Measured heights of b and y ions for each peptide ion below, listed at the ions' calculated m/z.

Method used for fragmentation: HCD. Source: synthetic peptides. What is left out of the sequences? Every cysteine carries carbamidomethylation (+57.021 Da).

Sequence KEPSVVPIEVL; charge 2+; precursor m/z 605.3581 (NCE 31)
132.102 : 25% = y1
231.170 : 37% = y2
258.145 : 7% = b2
320.687 : 3% = b6++
360.213 : 5% = y3
369.213 : 23% = b7++
425.755 : 3% = b8++
442.230 : 2% = b4
490.277 : 8% = b9++
539.811 : 2% = b10++
541.298 : 14% = b5
570.350 : 20% = y5
640.366 : 95% = b6
669.418 : 3% = y6
737.419 : 2% = b7
850.503 : 32% = b8
952.571 : 4% = y9
979.546 : 100% = b9
1078.614 : 9% = b10

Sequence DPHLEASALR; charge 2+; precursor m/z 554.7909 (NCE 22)
175.119 : 1% = y1
213.087 : 1% = b2
350.146 : 2% = b3
359.240 : 1% = y3
446.272 : 1% = y4
448.751 : 61% = y8++
463.230 : 2% = b4
497.277 : 100% = y9++
517.309 : 2% = y5
592.273 : 1% = b5
646.352 : 5% = y6
759.436 : 5% = y7
896.495 : 1% = y8

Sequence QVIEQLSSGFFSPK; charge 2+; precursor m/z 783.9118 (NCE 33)
147.113 : 11% = y1
228.134 : 87% = b2
244.166 : 76% = y2
331.198 : 51% = y3
341.218 : 25% = b3
470.261 : 13% = b4
478.266 : 20% = y4
598.320 : 5% = b5
625.334 : 10% = y5
682.356 : 27% = y6
711.404 : 2% = b6
769.388 : 33% = y7
856.420 : 100% = y8
969.504 : 61% = y9
1097.563 : 40% = y10
1226.605 : 58% = y11
1323.658 : 2% = b12
1339.689 : 60% = y12
1438.758 : 3% = y13

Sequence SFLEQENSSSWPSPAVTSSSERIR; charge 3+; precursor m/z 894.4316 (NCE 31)
175.119 : 21% = y1
235.108 : 51% = b2
348.192 : 20% = b3
468.249 : 13% = y8++
477.234 : 14% = b4
601.828 : 24% = y11++
605.293 : 12% = b5
645.344 : 22% = y12++
693.870 : 100% = y13++
786.910 : 37% = y14++
830.426 : 43% = y15++
873.942 : 57% = y16++
917.458 : 66% = y17++
974.480 : 90% = y18++
1039.001 : 74% = y19++
1103.030 : 62% = y20++
1167.552 : 58% = y21++
1224.094 : 25% = y22++

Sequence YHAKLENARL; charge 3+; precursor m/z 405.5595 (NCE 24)
132.102 : 1% = y1
250.634 : 1% = b4++
288.203 : 2% = y2
301.130 : 37% = b2
301.666 : 1% = y5++
307.176 : 2% = b5++
358.208 : 2% = y6++
359.240 : 7% = y3
371.698 : 4% = b6++
372.167 : 4% = b3
422.256 : 9% = y7++
428.719 : 1% = b7++
457.775 : 100% = y8++
473.283 : 21% = y4
500.262 : 2% = b4
526.304 : 62% = y9++
602.326 : 14% = y5
613.346 : 1% = b5
715.410 : 19% = y6
742.388 : 1% = b6
843.505 : 4% = y7
914.542 : 1% = y8

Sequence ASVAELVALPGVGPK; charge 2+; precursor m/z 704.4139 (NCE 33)
147.113 : 10% = y1
159.076 : 5% = b2
244.166 : 33% = y2
258.145 : 22% = b3
301.187 : 22% = y3
329.182 : 12% = b4
400.255 : 5% = y4
457.277 : 3% = y5
458.225 : 10% = b5
554.330 : 100% = y6
571.309 : 11% = b6
625.379 : 2% = y13++
667.414 : 30% = y7
670.377 : 3% = b7
738.451 : 70% = y8
741.414 : 5% = b8
837.519 : 58% = y9
950.603 : 24% = y10
1079.646 : 16% = y11
1150.683 : 12% = y12

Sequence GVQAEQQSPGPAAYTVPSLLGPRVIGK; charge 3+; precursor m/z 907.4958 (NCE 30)
147.113 : 3% = y1
157.097 : 14% = b2
204.134 : 3% = y2
285.156 : 42% = b3
356.193 : 20% = b4
485.235 : 25% = b5
568.861 : 48% = y11++
613.294 : 9% = b6
618.395 : 5% = y12++
669.441 : 8% = y6
726.462 : 19% = y7
741.353 : 9% = b7
828.385 : 16% = b8
839.546 : 9% = y8
870.014 : 10% = y17++
947.051 : 100% = y19++
990.568 : 46% = y20++
1039.662 : 4% = y10
1054.597 : 11% = y21++
1118.626 : 13% = y22++
1136.715 : 86% = y11
1183.147 : 8% = y23++
1218.666 : 11% = y24++
1235.783 : 10% = y12
1336.831 : 13% = y13
1499.894 : 11% = y14
1570.932 : 5% = y15

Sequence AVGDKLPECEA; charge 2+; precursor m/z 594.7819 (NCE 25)
171.113 : 63% = b2
219.098 : 9% = y2
228.134 : 4% = b3
343.161 : 5% = b4
379.128 : 16% = y3
405.721 : 2% = b8++
471.256 : 8% = b5
485.737 : 8% = b9++
508.171 : 1% = y4
509.729 : 3% = y9++
550.258 : 18% = b10++
559.263 : 6% = y10++
584.340 : 35% = b6
605.224 : 47% = y5
681.393 : 3% = b7
718.308 : 8% = y6
810.436 : 18% = b8
846.403 : 5% = y7
961.430 : 5% = y8
970.466 : 22% = b9
1018.451 : 100% = y9
1099.509 : 2% = b10
1117.519 : 1% = y10

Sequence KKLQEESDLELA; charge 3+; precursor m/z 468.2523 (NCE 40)
129.102 : 100% = b2++
203.139 : 58% = y2
257.197 : 19% = b2
370.281 : 11% = b3
378.716 : 7% = b6++
422.232 : 6% = b7++
479.746 : 53% = b8++
498.340 : 12% = b4
536.288 : 5% = b9++
627.382 : 17% = b5
756.425 : 12% = b6
843.457 : 6% = b7
958.484 : 57% = b8
1071.568 : 19% = b9
1200.611 : 4% = b10